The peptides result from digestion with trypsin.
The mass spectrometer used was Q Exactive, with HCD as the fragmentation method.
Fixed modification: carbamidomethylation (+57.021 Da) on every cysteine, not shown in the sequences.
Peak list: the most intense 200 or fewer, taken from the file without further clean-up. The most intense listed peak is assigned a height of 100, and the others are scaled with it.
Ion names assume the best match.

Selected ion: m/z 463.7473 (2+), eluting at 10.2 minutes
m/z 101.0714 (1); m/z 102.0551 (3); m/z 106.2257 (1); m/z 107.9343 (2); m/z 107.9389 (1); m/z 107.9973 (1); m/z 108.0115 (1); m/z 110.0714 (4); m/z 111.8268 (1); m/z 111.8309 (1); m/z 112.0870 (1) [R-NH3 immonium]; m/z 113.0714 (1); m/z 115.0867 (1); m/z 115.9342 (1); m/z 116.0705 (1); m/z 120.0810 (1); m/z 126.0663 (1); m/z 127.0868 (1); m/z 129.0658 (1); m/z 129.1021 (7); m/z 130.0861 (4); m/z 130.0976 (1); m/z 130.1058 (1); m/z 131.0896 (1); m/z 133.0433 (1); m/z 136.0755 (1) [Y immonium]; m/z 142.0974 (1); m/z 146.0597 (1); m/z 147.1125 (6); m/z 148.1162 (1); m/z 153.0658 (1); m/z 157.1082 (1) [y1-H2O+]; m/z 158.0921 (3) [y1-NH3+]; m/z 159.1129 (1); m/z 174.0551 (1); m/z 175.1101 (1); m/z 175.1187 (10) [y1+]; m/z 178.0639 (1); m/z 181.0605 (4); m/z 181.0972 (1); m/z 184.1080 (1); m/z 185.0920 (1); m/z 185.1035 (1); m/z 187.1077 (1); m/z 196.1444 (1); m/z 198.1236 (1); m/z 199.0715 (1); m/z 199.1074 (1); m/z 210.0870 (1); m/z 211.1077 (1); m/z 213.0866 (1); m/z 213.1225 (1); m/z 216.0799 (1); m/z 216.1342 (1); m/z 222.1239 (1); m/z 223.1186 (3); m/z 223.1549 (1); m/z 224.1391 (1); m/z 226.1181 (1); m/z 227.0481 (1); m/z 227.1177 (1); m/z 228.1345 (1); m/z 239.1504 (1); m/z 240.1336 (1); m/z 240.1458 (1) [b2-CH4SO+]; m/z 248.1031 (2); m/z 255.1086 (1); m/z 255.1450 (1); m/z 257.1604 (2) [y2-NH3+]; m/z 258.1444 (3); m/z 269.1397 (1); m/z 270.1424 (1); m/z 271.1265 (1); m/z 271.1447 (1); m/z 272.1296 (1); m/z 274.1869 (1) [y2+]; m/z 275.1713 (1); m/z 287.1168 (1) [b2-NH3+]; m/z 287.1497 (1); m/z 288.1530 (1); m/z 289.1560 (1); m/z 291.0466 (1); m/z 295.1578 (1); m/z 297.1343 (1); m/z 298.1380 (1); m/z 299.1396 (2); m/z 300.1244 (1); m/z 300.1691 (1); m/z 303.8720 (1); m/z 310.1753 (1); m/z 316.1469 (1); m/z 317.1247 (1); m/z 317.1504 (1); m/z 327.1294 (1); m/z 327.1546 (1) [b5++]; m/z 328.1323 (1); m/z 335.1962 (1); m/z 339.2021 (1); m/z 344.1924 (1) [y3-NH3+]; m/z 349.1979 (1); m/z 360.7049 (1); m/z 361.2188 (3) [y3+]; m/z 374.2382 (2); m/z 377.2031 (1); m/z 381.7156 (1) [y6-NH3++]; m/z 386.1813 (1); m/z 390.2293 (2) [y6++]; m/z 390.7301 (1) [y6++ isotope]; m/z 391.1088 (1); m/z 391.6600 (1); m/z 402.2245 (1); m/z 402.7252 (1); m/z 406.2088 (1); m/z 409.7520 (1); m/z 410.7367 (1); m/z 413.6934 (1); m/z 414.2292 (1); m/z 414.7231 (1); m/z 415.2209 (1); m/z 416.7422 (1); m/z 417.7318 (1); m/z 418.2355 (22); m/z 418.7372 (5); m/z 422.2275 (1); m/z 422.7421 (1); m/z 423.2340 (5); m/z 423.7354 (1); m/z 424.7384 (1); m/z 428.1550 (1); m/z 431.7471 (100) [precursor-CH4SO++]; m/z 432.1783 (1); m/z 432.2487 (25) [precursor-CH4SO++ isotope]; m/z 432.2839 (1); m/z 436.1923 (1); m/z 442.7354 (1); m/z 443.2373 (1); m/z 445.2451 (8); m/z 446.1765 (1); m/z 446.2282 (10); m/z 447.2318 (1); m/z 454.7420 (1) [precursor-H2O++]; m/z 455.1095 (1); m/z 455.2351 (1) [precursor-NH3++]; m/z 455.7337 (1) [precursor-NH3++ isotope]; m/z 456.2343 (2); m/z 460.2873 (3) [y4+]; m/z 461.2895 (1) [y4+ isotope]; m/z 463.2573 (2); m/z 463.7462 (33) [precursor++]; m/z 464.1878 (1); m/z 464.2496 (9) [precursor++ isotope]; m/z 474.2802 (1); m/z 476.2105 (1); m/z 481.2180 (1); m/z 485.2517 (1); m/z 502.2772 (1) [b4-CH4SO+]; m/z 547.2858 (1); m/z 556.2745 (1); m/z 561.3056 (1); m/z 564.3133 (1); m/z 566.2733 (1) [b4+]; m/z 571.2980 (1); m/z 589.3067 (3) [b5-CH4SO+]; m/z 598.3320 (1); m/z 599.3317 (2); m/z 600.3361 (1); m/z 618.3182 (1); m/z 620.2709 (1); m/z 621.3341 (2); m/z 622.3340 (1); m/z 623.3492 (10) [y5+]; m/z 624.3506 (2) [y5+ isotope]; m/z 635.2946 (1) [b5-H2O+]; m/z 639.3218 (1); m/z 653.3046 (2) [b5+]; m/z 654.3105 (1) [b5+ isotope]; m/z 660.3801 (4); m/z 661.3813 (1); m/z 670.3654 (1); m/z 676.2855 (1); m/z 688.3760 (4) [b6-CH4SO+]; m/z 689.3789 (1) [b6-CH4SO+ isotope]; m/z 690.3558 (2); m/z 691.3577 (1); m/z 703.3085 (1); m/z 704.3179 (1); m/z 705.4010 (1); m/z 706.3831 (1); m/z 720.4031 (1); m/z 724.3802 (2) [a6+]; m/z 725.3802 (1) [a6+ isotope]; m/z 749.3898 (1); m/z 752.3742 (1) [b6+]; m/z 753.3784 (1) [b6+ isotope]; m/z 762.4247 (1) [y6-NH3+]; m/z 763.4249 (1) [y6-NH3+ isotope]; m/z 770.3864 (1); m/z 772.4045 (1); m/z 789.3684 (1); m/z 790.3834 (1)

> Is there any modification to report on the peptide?
Yes. On the peptide: oxidation on M1.

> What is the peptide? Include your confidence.
M[+15.9949]RYVSVR
Est. probability: 99%

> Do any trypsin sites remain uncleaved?
1 missed: after R2.

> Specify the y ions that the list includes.
y1, y2, y3, y4, y5 and y6.